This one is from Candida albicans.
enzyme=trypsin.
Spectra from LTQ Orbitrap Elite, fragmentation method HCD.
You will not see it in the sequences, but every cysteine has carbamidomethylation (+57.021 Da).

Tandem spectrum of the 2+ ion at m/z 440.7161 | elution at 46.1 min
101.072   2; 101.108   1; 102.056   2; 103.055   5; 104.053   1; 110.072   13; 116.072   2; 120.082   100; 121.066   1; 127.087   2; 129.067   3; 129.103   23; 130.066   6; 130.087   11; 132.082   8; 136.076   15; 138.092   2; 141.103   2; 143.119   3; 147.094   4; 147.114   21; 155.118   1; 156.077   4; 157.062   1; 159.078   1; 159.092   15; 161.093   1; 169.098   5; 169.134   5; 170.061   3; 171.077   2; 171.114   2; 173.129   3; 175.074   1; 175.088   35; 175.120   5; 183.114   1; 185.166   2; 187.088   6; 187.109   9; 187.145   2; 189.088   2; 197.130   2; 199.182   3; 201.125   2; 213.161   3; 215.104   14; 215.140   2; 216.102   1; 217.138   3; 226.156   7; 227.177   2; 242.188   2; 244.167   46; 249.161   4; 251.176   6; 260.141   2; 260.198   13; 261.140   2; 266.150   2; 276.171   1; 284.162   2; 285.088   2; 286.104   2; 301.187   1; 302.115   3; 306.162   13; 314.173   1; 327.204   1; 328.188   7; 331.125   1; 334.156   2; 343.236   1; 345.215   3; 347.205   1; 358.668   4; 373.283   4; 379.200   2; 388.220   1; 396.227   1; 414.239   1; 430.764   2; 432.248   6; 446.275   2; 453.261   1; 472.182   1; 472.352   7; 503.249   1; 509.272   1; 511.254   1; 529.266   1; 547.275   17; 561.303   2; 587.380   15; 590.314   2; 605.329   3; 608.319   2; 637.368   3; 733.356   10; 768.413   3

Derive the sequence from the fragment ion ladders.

Precursor at m/z 440.7161 and 2+, hence neutral mass 879.418 Da.

The y ladder begins at 19.018 (water plus a proton) and is read from the C-terminus:
y1 147.114: +128.096 = K
y2 244.167: +97.053 = P
y3 345.215: +101.048 = T
y4 432.248: +87.033 = S
y5 547.275: +115.027 = D
y6 733.356: +186.081 = W
Remainder from the last y ion to MH+: 147.07 = F

The sequence assigned to this spectrum is FWDSTPK, and its computed mass is 879.413 Da.

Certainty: almost certain, 99%
Fragment matches: Imm-K 101.108; Imm-F 120.082; y1-H2O 129.103; y1-NH3 130.087; y1 147.114; Imm-W 159.092; internal-ST-CO 161.093; internal-ST-H2O 171.077; internal-ST 189.088; y2-H2O 226.156; y2 244.167; internal-WD 302.115; a2 306.162; y3-H2O 327.204; y3-NH3 328.188; b2 334.156; y3 345.215; y6-NH3(2+) 358.668; y4-H2O 414.239; y4 432.248; y5-H2O 529.266; y5 547.275; y6 733.356